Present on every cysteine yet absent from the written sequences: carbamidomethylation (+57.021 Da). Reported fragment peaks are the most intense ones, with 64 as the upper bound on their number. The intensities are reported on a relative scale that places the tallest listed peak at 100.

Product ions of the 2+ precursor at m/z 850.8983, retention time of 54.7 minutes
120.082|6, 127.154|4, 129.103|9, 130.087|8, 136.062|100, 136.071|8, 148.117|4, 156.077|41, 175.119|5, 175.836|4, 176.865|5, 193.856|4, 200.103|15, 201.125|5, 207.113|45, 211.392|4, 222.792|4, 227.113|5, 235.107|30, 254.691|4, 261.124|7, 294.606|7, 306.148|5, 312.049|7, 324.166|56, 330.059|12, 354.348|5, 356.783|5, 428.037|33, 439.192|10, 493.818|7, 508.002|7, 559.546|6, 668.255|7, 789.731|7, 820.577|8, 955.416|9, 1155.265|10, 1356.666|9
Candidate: SFAQALQSSINDDPAH
Probability correct: 0.99
Modifications: none
Calculated monoisotopic mass: 1699.7802 Da
Error: +1.1 ppm
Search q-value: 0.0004
Observed mass: 1699.782 Da
Labelled peaks: y1 = 156.08 | y2 = 227.11 | y3 = 324.17 | y4 = 439.19 | y6 = 668.26 | y9 = 955.42 | b2 = 235.11 | b3 = 306.15 | a2 = 207.11 | int(AQ) = 200.10 | int(SI) = 201.13 | Imm-F = 120.08

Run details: The peptides result from digestion with trypsin.